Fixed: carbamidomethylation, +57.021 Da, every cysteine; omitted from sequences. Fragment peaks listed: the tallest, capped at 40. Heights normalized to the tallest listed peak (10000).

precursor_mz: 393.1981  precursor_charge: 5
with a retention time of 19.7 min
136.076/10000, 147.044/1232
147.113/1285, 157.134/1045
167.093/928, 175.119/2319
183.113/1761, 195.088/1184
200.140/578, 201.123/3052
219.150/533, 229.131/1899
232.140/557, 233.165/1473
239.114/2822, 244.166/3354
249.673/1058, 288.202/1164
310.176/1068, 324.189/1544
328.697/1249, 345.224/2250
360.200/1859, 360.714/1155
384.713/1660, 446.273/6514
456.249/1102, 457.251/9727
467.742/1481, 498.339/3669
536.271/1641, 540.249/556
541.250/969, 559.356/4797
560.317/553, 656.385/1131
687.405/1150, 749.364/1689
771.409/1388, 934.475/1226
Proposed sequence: YTHFLTQHYDAKPQGR (firm)
Modifications: none
Precursor mass error: -0.1 ppm
Bonds covered: 8 of 15
Source protein: Angiogenin (ANG, P03950)
Taxon: Homo sapiens
Order taken from the database: Y1-Q7, A11-K12
Peak labels:
136.076 → imm(Y)
175.119 → y1
200.140 → int. AK
229.131 → y4^2+
232.140 → y2
239.114 → int. TH
328.697 → y6^2+
360.200 → y3
457.251 → y4
467.742 → y8^2+
536.271 → y9^2+
656.385 → y6
771.409 → y7
934.475 → y8

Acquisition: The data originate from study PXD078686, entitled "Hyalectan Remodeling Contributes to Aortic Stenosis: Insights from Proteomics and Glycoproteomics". This one is from Homo sapiens. Human aortic valve leaflets from heart transplant donors (controls) and from patients with calcific aortic valve disease, the latter split into noncalcified and calcified regions, were profiled by extracellular matrix proteomics to study hyalectan remodelling. This dataset holds the guanidine hydrochloride (core matrisome) extracts. Recorded for this sample: material: aortic valve leaflet; extract: 4 M guanidine hydrochloride extract (core matrisome), deglycosylated. The enzyme used for digestion was trypsin. Tandem mass spectra were obtained on Q Exactive HF by means of HCD fragmentation.